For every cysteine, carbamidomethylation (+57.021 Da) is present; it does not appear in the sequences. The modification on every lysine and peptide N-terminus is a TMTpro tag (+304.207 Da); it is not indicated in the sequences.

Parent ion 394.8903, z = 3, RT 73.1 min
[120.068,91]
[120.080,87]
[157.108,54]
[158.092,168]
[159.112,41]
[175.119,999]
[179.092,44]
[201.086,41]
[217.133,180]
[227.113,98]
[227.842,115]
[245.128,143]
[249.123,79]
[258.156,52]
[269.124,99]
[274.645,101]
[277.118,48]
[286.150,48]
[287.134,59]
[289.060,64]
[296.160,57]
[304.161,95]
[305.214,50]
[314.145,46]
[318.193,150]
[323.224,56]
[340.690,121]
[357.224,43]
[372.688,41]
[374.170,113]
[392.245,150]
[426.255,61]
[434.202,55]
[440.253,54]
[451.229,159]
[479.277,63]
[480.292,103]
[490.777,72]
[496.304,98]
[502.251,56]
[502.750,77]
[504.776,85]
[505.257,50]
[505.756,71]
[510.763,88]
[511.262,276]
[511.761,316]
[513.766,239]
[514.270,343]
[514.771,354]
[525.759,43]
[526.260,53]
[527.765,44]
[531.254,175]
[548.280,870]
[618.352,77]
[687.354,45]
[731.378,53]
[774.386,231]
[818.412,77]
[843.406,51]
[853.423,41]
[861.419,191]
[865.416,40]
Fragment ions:
175.12: y1 +R
304.16: y2 +E
451.23: y3 +F
548.28: y4 +P
274.65: y4++
392.25: b1 +S
479.28: b2 +S
318.19: b3++ +R
440.25: b5++ +PF
504.78: b6++ +E
157.11: y1-H2O
158.09: y1-NH3
286.15: y2-H2O
287.13: y2-NH3
434.20: y3-NH3
531.25: y4-NH3
687.35: y5-NH3
774.39: y6-NH3
618.35: b3-NH3
217.13: internal-PF-CO
245.13: internal-PF
249.12: internal-FE-CO
277.12: internal-FE
374.17: internal-PFE
120.08: Imm-F
305.21: intact tag
Best candidate: SSRPFER (confidence 99%)
Mods: only the fixed ones
Chemical formula: C45[13C]7H84N14[15N]2O15
Monoisotopic mass: 1181.6478 Da
Precursor error: +1.1 ppm
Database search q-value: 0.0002
Protein match: General transcription factor 3C polypeptide 1 (GTF3C1, Q12789)
Residues: 1017-1023
Organism: Homo sapiens
Neutral mass: 1181.649 Da
Order not fixed by the main ion series: none

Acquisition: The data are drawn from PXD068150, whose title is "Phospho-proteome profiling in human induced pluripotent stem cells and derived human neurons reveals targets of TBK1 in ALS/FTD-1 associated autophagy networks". The sample was prepared from Homo sapiens. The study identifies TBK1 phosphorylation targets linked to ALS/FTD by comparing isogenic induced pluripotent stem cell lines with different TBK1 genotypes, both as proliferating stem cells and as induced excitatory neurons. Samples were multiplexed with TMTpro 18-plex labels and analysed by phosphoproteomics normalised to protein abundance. The protease here was trypsin. Fragmentation was carried out by HCD.